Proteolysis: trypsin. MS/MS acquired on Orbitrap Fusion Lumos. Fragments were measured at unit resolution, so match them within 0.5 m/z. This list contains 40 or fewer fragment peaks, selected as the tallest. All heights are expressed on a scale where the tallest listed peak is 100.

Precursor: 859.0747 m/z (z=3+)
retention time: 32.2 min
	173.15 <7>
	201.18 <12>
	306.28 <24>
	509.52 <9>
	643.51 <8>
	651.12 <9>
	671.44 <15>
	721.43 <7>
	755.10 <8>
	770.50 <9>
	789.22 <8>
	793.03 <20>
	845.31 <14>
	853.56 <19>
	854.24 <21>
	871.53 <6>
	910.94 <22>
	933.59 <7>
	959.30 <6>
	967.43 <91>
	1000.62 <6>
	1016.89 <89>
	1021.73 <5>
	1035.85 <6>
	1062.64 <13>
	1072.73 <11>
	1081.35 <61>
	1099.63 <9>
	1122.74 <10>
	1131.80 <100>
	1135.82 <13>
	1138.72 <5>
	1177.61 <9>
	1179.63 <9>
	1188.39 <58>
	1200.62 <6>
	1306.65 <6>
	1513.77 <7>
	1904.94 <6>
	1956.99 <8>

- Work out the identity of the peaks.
  306.28  y2 +MR
671.44  y5 +HLD
770.50  y6 +V
933.59  y7 +Y
1062.64  y8 +E
1177.61  y9 +D
1306.65  y10 +E
845.31  y14^2
967.43  y16^2 +NE
1016.89  y17^2 +V
1081.35  y18^2 +E
721.43  y18^3
1131.80  y19^2 +T
755.10  y19^3
1188.39  y20^2 +L
201.18  b2 +AE
643.51  b6
1099.63  b10
1513.77  b14
1904.94  b17 +EYV
1021.73  b18^2 +H
1135.82  b20^2 +LD
1122.74  y19-H2O^2
1138.72  b11-H2O
173.15  a2
853.56  precursor-H2O^3

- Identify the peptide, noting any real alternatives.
  - AELTEVNEGRGIEDEYVHLDMR (confident, 99%)

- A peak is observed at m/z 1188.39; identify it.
  Peak at m/z 1188.39, assigned y20^2: the last 20 residues (LTEVNEGRGIEDEYVHLDMR), charge 2+.